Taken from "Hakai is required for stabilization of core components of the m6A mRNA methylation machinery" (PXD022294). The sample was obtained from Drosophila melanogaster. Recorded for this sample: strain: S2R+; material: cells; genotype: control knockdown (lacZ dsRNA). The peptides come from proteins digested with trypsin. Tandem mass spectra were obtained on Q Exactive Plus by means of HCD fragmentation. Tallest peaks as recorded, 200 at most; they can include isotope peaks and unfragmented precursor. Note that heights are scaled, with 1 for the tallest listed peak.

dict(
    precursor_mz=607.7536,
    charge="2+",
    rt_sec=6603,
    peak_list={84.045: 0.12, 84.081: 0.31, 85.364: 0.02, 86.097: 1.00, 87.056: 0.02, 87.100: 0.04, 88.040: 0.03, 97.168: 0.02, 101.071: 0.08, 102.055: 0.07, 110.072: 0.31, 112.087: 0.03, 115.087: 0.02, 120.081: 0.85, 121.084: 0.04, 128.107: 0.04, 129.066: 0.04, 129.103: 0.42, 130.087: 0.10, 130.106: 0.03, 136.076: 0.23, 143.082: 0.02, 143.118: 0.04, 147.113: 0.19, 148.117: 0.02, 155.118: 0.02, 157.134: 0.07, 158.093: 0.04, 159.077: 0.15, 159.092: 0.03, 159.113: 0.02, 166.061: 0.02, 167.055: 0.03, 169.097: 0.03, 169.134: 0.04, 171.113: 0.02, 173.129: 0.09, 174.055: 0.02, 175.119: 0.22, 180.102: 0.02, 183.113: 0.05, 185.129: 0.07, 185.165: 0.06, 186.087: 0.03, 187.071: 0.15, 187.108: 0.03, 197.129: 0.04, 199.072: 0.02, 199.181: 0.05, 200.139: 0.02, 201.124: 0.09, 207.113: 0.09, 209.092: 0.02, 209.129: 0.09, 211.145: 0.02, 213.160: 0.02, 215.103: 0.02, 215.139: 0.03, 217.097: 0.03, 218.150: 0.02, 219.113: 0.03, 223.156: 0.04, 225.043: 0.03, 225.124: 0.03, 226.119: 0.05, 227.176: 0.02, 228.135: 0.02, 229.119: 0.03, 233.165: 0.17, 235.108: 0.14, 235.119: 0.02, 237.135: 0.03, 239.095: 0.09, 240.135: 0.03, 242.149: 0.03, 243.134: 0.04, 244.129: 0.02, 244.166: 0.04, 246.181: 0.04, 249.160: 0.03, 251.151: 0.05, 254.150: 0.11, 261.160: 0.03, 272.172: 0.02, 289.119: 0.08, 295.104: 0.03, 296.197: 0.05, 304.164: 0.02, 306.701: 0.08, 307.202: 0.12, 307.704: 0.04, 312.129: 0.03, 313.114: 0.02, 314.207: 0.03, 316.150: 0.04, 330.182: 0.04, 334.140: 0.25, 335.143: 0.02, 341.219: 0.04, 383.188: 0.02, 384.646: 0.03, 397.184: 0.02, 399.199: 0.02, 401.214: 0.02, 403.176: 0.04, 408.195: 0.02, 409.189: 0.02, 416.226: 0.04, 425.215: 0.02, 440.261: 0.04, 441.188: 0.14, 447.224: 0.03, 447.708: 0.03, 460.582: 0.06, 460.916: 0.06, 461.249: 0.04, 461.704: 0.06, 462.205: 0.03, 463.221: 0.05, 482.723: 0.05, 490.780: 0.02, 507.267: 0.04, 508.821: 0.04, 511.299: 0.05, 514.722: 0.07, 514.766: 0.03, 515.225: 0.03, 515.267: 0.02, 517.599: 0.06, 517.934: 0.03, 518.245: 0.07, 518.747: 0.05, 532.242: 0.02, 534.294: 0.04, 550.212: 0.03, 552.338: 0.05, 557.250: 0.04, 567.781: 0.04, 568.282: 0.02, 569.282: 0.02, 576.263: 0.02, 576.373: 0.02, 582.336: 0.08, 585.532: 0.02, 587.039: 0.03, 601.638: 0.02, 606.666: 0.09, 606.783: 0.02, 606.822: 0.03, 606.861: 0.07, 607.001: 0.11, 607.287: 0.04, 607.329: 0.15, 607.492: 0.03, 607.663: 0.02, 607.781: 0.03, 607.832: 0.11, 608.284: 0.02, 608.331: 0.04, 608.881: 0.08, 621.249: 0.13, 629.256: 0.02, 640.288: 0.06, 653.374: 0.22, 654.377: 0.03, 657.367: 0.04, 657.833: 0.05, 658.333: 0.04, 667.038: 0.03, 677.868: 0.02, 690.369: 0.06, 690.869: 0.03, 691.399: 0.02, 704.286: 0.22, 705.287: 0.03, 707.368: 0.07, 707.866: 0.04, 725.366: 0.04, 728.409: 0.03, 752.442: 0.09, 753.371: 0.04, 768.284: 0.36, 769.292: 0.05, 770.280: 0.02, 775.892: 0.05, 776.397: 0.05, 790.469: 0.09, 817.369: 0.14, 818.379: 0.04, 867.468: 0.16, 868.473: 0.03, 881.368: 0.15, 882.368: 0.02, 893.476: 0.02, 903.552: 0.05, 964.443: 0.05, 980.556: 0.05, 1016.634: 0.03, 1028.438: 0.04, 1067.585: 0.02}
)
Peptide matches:
- DAFIM(+15.99)AM(+15.99)C(+125.05)R | 0.99
Modified residues: oxidation on M5, oxidation on M7 and N-ethylmaleimide on C8 | Elemental formula: C50H79N13O16S3 | Theoretical neutral mass: 1213.4930 Da | Precursor mass error: -0.3 ppm | Share of listed intensity explained: 34% | Backbone bonds with an ion: 7 of 8 | Protein: Protein MON2 homolog (mon2, Q9VLT1) | Residues: 567-575 | Species: Drosophila melanogaster | Measured neutral mass: 1213.493 Da
Peak labels: 86.097 imm(L/I), 87.100 imm(L/I) 13C, 88.040 a1+, 112.087 imm(R-NH3), 120.081 imm(F), 121.084 imm(F) 13C, 158.093 y1-NH3+, 159.077 a2+, 175.119 y1+, 187.071 b2+, 334.140 b3+, 335.143 b3+ 13C, 384.646 y5++, 403.176 y2+, 408.195 internal FIM(+15.99), 409.189 y6-CH4SO++, 441.188 y6++, 447.224 b4+, 482.723 y7-CH4SO++, 514.722 y7++, 515.225 y7++ 13C, 550.212 y3+, 557.250 y4-CH4SO+, 621.249 y4+, 704.286 y5-CH4SO+, 705.287 y5-CH4SO+ 13C, 768.284 y5+, 769.292 y5+ 13C, 817.369 y6-CH4SO+, 818.379 y6-CH4SO+ 13C, 881.368 y6+, 882.368 y6+ 13C, 964.443 y7-CH4SO+, 1028.438 y7+